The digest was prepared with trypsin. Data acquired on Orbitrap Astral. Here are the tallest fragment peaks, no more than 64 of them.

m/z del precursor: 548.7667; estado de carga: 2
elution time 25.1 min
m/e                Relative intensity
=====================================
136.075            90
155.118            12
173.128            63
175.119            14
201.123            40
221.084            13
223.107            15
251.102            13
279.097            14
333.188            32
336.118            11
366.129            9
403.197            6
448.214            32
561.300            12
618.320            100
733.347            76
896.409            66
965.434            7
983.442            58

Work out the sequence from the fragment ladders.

The precursor, m/z 548.7667 with charge state 2+, has neutral mass 1095.519 Da.

Start at 19.018 (water plus a proton) and follow the y series from the C-terminus:
y1 175.119: +156.101 = R
y3 333.188: +158.069 = possibly A + S, or G + T (order not shown)
y4 448.214: +115.026 = D
y5 561.300: +113.086 = L/I
y6 618.320: +57.020 = G
y7 733.347: +115.027 = D
y8 896.409: +163.062 = Y
y9 983.442: +87.033 = S
Between the last y ion and the whole peptide (MH+): 113.08 = L/I

So far the sequence reads LSYDGLD{158.069}R, with masses in place of the unread parts. L stands for leucine or isoleucine, which have the same mass.

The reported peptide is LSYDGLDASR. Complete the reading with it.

AS accounts for the 158.069 gap (calc. 158.069).
The whole peptide comes to 1095.520 Da, against 1095.519 measured.

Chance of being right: 99%
Peak labels:
136.075	imm(Y)
173.128	a2
175.119	y1
201.123	b2
223.107	internal-SY-CO
251.102	internal-SY
279.097	internal-YD
333.188	y3
336.118	internal-YDG
366.129	internal-SYD
448.214	y4
561.300	y5
618.320	y6
733.347	y7
896.409	y8
965.434	y9-H2O
983.442	y9